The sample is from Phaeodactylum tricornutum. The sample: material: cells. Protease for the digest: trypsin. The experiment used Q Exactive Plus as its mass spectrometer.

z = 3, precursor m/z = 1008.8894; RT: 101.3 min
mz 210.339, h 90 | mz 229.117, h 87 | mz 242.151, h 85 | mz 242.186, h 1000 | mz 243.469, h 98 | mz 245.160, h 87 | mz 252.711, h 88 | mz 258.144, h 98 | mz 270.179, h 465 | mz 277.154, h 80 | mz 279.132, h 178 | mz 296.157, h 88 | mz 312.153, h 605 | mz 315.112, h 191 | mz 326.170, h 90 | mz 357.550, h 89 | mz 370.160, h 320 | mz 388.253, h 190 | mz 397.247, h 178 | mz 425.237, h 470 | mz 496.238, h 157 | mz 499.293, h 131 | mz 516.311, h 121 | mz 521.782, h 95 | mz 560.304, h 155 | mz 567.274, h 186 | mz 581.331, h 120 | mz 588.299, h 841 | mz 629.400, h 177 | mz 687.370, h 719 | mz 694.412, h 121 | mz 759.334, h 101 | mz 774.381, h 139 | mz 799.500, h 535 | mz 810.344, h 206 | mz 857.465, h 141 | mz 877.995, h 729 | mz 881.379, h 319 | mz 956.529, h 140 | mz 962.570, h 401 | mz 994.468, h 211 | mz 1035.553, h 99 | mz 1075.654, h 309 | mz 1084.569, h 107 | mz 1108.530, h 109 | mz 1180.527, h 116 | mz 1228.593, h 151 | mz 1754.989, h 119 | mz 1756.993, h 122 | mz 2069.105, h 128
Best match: [Carbamidomethyl]-IVPVDIYVPGC[Carbamidomethyl]PPTAEALLYGLIQLQK
Confidence: very weak
Observed mass: 3023.646 Da
Assigned peaks:
y3 +LQK	388.25
y4 +Q	516.31
y5 +I	629.40
y7 +GL	799.50
y8 +Y	962.57
y9 +L	1075.65
y16	1754.99
y16 2+	878.00
y19 +PGC[Carbamidomethyl]	2069.11
b2 +[Carbamidomethyl]-IV	270.18
b5 +PVD	581.33
b6 +I	694.41
b7 +Y	857.47
b8 +V	956.53
y2-NH3	258.14
y4-NH3	499.29
a2	242.19
DI internal	229.12
IQ internal	242.15
IY internal	277.15
PPT internal	296.16
PVD internal	312.15
PGC[Carbamidomethyl] internal	315.11
PVDI internal	425.24
PPTAE internal	496.24
PPTAEA internal	567.27
PVDIY internal	588.30
PVDIYV internal	687.37